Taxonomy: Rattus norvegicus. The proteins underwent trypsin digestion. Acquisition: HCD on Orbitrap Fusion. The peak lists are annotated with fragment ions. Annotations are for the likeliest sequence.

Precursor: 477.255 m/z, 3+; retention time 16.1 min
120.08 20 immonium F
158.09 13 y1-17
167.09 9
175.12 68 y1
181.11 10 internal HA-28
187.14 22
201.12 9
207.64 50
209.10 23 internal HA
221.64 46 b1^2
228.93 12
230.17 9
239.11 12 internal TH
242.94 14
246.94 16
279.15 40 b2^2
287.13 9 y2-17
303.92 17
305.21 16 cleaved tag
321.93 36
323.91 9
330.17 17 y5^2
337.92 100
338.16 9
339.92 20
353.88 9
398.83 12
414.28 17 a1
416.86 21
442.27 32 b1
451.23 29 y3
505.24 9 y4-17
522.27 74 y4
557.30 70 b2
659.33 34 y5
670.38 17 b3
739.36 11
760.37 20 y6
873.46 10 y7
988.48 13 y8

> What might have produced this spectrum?
[TMTpro]-HDLTHAFER (confident)

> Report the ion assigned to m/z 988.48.
The peak at m/z 988.48 is y8: the last 8 residues (DLTHAFER), charge 1+.

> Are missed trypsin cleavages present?
Missed cleavages: none.

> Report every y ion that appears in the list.
y1, y3, y4, y5, y6, y7 and y8.